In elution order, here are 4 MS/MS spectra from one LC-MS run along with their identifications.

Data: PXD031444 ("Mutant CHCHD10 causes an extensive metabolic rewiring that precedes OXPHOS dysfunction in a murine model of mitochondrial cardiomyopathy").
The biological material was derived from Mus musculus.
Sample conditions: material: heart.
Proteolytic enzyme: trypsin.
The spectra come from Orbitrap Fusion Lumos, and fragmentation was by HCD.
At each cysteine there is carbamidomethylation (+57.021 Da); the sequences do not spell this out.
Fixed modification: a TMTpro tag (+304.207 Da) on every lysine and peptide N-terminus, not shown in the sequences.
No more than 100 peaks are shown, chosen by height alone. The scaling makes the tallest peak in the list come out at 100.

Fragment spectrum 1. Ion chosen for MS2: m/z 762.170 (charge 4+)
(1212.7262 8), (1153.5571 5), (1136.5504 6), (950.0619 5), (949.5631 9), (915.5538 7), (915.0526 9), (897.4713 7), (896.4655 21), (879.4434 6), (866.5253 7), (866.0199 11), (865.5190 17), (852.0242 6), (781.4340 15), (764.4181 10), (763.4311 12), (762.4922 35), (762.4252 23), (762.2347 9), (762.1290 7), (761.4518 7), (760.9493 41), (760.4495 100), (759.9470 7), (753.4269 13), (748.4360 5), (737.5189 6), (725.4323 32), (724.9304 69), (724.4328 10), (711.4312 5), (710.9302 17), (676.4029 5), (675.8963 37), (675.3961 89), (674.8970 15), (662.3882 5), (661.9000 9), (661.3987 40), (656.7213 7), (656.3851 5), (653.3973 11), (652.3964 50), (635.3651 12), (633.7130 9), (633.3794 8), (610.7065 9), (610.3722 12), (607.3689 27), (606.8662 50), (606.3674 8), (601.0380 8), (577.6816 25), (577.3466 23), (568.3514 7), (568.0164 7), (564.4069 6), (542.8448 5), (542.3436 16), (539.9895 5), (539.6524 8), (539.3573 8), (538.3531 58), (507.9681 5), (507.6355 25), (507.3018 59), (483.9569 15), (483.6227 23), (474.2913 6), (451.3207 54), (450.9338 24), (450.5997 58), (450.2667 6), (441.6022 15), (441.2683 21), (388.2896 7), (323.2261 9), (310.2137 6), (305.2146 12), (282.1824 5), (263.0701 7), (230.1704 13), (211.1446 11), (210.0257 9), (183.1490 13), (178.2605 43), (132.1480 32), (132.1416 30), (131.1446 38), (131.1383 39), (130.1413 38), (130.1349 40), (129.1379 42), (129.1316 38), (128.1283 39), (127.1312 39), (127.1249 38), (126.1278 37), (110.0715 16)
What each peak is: y1 +K (451.3207); y2 +S (538.3531); y3 +N (652.3964); y4 +E (781.4340); y5 +D (896.4655); b1 +K (737.5189); b4 2+ +FAQ (542.3436); b5 +E (1212.7262); b5 2+ (606.8662); b6 2+ +H (675.3961); b6 3+ (450.5997); b7 2+ +V (724.9304); b7 3+ (483.6227); b8 2+ +A (760.4495); b8 3+ (507.3018); b9 3+ +P (539.6524); b10 2+ +L (865.5190); b10 3+ (577.3466); b11 2+ +V (915.0526); b11 3+ (610.3722); y3-NH3 (635.3651); y4-H2O (763.4311); y4-NH3 (764.4181); y5-NH3 (879.4434); b12-H2O 2+ (949.5631); internal PL-CO (183.1490); internal PL (211.1446); internal M[+15.9949]D (263.0701); internal APL (282.1824); internal PLV (310.2137); imm(H) (110.0715); intact tag (305.2146); reporter ion (126.1278); reporter ion (127.1249); reporter ion (127.1312); reporter ion (128.1283); reporter ion (129.1316); reporter ion (129.1379); reporter ion (130.1349); reporter ion (130.1413); reporter ion (131.1383); reporter ion (131.1446); reporter ion (132.1416); reporter ion (132.1480); b6 3+ 13C (450.9338); b7 3+ 13C (483.9569); b8 3+ 13C (507.6355); b8 3+ 13C2 (507.9681); y2 13C (539.3573); b9 3+ 13C (539.9895); b4 2+ 13C (542.8448); b10 3+ 13C (577.6816); b5 2+ 13C (607.3689); b11 3+ 13C (610.7065); y3 13C (653.3973); b6 2+ 13C (675.8963); b6 2+ 13C2 (676.4029); b7 2+ 13C (725.4323); b8 2+ 13C (760.9493); b8 2+ 13C2 (761.4518); b10 2+ 13C (866.0199); b10 2+ 13C2 (866.5253); y5 13C (897.4713); b11 2+ 13C (915.5538); b12-H2O 2+ 13C (950.0619)
Proposed peptide: KFAQEHVAPLVSSM[+15.9949]DENSK
How sure: 0.99
Bond coverage: 14 of 18; Species: Mus musculus

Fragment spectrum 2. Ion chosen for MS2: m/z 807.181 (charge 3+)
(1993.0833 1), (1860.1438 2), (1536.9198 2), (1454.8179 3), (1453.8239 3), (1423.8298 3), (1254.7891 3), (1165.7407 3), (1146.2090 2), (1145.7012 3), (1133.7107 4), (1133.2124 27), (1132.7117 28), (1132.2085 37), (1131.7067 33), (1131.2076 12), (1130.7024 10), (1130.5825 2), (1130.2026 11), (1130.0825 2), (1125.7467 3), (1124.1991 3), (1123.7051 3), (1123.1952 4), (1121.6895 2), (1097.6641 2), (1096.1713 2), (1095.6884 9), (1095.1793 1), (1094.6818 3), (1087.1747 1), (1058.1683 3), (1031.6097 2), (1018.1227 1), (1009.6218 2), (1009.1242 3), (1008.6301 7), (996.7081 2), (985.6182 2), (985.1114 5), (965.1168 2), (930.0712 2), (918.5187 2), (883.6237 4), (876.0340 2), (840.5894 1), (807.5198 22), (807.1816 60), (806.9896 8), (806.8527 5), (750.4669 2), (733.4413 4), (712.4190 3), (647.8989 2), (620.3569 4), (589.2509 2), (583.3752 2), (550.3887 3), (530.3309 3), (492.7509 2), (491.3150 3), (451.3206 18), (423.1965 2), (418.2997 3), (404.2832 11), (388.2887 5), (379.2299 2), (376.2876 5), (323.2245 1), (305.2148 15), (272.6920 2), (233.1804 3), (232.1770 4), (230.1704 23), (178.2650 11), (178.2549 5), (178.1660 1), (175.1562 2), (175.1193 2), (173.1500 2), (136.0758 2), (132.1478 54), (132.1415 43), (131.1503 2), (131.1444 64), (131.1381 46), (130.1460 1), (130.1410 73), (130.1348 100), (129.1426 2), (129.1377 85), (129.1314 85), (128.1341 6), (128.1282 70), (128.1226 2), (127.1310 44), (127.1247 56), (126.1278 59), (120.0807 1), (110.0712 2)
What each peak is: y1 +K (451.3206); y2 +K (883.6237); y3 +L (996.7081); y4 +E (1125.7467); y5 +E (1254.7891); y8 2+ +ELK (965.1168); y9 2+ +S (1008.6301); b1 +V (404.2832); b2 +S (491.3150); b3 +E (620.3569); b4 +L (733.4413); b5 +K (1165.7407); b5 2+ (583.3752); b6 2+ +E (647.8989); b7 +E (1423.8298); b7 2+ (712.4190); b8 +L (1536.9198); b9 2+ +K (985.1114); a1 (376.2876); parent 3+ (807.1816); intact tag (305.2148); reporter ion (126.1278); reporter ion (127.1247); reporter ion (127.1310); reporter ion (128.1226); reporter ion (128.1282); reporter ion (128.1341); reporter ion (129.1314); reporter ion (129.1377); reporter ion (129.1426); reporter ion (130.1348); reporter ion (130.1410); reporter ion (130.1460); reporter ion (131.1381); reporter ion (131.1444); reporter ion (131.1503); reporter ion (132.1415); reporter ion (132.1478); parent 3+ 13C (807.5198); b9 2+ 13C (985.6182); y9 2+ 13C (1009.1242); y9 2+ 13C2 (1009.6218)
Proposed peptide: VSELKEELKK
How sure: 0.99
Bond coverage: 9 of 9; Species: Mus musculus

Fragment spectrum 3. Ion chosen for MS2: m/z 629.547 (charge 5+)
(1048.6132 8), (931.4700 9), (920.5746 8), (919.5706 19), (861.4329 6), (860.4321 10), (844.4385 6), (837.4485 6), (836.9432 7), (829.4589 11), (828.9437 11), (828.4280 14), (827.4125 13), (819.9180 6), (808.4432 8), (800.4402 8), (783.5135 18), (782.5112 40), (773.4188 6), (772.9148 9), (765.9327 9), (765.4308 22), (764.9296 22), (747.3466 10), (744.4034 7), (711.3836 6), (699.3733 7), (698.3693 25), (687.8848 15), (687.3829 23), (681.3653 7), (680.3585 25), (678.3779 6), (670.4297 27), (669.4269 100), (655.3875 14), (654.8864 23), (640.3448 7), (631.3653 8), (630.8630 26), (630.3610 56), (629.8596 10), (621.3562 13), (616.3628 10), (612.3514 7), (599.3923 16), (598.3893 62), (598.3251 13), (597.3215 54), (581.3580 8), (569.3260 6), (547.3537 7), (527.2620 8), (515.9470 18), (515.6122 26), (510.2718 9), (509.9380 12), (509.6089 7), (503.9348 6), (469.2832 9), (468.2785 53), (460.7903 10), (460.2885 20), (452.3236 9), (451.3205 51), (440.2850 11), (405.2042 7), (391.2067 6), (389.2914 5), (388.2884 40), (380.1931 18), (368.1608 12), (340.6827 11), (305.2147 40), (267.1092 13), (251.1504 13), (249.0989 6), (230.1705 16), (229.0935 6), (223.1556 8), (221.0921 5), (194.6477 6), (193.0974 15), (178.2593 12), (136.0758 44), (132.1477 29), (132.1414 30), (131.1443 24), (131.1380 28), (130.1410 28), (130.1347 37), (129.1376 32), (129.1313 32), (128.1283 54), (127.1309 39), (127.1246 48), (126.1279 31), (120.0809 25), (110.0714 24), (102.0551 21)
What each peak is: y1 +K (451.3205); y2 +F (598.3893); y3 +A (669.4269); y4 +L (782.5112); y5 +H (919.5706); y5 2+ (460.2885); y6 +E (1048.6132); y7 2+ +L (581.3580); y8 2+ +F (654.8864); y10 2+ +GY (764.9296); y11 2+ +A (800.4402); b1 +Y (468.2785); b2 +E (597.3215); b3 +T (698.3693); b4 +E (827.4125); b6 2+ +KN (687.3829); b7 2+ +N (744.4034); b8 2+ +G (772.9148); b10 2+ +AG (836.9432); b3-H2O (680.3585); b5-H2O 2+ (621.3562); b6-H2O 2+ (678.3779); b10-NH3 2+ (828.4280); a1 (440.2850); a2 (569.3260); internal GY-CO (193.0974); internal GY (221.0921); internal HL-CO (223.1556); internal NN (229.0935); internal EH-H2O (249.0989); internal HL (251.1504); internal EH (267.1092); internal GYF (368.1608); internal LEH (380.1931); internal FLEH (527.2620); internal KN (547.3537); imm(E) (102.0551); imm(H) (110.0714); imm(F) (120.0809); imm(Y) (136.0758); intact tag (305.2147); reporter ion (126.1279); reporter ion (127.1246); reporter ion (127.1309); reporter ion (128.1283); reporter ion (129.1313); reporter ion (129.1376); reporter ion (130.1347); reporter ion (130.1410); reporter ion (131.1380); reporter ion (131.1443); reporter ion (132.1414); reporter ion (132.1477); y1 13C (452.3236); y5 2+ 13C (460.7903); b1 13C (469.2832); b2 13C (598.3251); y2 13C (599.3923); y8 2+ 13C (655.3875); y3 13C (670.4297); b3-H2O 13C (681.3653); b6 2+ 13C (687.8848); b3 13C (699.3733); y10 2+ 13C (765.4308); y10 2+ 13C2 (765.9327); b8 2+ 13C (773.4188); y4 13C (783.5135); b10 2+ 13C (837.4485); y5 13C (920.5746)
Proposed peptide: YETEKNNGAGYFLEHLAFK
How sure: 0.99
Bond coverage: 17 of 18; Species: Mus musculus

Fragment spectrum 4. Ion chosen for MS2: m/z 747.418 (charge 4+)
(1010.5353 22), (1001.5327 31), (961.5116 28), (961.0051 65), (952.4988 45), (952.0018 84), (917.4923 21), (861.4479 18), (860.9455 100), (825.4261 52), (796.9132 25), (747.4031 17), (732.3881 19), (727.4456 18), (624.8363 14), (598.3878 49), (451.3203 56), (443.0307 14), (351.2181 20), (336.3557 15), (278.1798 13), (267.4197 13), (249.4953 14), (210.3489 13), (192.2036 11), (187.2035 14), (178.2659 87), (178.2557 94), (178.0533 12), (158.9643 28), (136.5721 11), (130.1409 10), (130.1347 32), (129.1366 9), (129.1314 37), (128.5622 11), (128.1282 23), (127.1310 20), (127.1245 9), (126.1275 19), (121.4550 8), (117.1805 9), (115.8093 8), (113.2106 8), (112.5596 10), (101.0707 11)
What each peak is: y1 +K (451.3203); y2 +F (598.3878); b10 2+ (732.3881); b11 2+ +E (796.9132); b12 2+ +G (825.4261); b13 2+ +A (860.9455); b14 2+ +L (917.4923); b15 2+ +S (961.0051); b16 2+ +V (1010.5353); b15-H2O 2+ (952.0018); b16-H2O 2+ (1001.5327); imm(Q) (101.0707); reporter ion (126.1275); reporter ion (127.1245); reporter ion (127.1310); reporter ion (128.1282); reporter ion (129.1314); reporter ion (129.1366); reporter ion (130.1347); reporter ion (130.1409); b13 2+ 13C (861.4479); b15-H2O 2+ 13C (952.4988); b15 2+ 13C (961.5116)
Proposed peptide: AIDALREFNEEGALSVLQQFK
How sure: 0.90
Bond coverage: 9 of 20; Species: Mus musculus